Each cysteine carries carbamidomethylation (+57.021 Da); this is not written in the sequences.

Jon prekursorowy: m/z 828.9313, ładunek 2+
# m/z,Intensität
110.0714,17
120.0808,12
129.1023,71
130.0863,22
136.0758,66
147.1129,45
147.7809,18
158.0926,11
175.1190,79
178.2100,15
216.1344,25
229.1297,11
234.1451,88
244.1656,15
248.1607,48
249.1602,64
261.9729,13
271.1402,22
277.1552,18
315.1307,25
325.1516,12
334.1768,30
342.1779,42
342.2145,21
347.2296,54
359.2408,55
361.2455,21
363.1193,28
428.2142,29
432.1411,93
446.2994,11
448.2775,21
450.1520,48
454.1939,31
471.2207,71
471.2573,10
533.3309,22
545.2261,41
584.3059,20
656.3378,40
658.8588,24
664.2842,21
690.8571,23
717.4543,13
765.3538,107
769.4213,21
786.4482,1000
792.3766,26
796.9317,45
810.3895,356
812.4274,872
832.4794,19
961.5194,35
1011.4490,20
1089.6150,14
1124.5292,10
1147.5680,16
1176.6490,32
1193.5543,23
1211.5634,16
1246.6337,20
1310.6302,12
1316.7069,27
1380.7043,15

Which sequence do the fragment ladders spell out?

Converting the precursor at m/z 828.9313 (2+) to neutral mass gives 1655.848 Da.

Starting from water plus a proton (19.018), the y series reads from the C-terminus:
y1 147.1129: +128.0951 = K
y2 234.1451: +87.0322 = S
y3 347.2296: +113.0845 = L/I
y4 446.2994: +99.0698 = V
y5 533.3309: +87.0315 = S
y7 717.4543: +184.1234 = a gap, perhaps A + L/I
y8 832.4794: +115.0251 = D
y9 961.5194: +129.0400 = E
y10 1089.6150: +128.0956 = K
y11 1176.6490: +87.0340 = S
y13 1380.7043: +204.0553 = a gap, perhaps G + M(+15.99)
Gap from the last y ion to MH+: 276.15 = a gap, perhaps L/I + Y

The b series goes from the N-terminus, and its starting value is a proton (1.007):
b2 277.1552: +276.1479 = a gap, perhaps L/I + Y
b3 334.1768: +57.0216 = G
b 1011.4490: +677.2722 = a gap (residues unknown)
b 1124.5292: +113.0802 = L/I
b 1211.5634: +87.0342 = S
b 1310.6302: +99.0668 = V
The last b ion falls 328.21 short of MH+ minus water, which corresponds to a gap (residues unknown)

Across the two ladders, b 334.1768 to the complement of y 1176.6490: 147.04 = M(+15.99)
Across the two ladders, b 1011.4490 to the complement of y 717.4543: 71.04 = A

So far the sequence reads (276.1479 Da)GM[Oxidation]SKEDALSVLSK, with masses in place of the unread parts. L = Leu or Ile.

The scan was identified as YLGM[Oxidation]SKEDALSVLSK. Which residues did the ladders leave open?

- YL: calculated 276.147, observed 276.1479
Whole peptide: calculated 1655.844 Da, measured 1655.848.

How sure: 99%
Matched peaks:
y1	147.1129
y2	234.1451
y3	347.2296
y4	446.2994
y5	533.3309
y7	717.4543
y8	832.4794
y9	961.5194
y10	1089.6150
y11	1176.6490
y13	1380.7043
y13^2+	690.8571
b2	277.1552
b3	334.1768
b9	1011.4490
b10	1124.5292
b11	1211.5634
b12	1310.6302
y1-H2O	129.1023
y1-NH3	130.0863
y2-H2O	216.1344
y13-CH4SO	1316.7069
y13-CH4SO^2+	658.8588
b11-CH4SO	1147.5680
b11-H2O	1193.5543
b12-CH4SO	1246.6337
a2	249.1602
parent-CH4SO^2+	796.9317
Y immonium	136.0758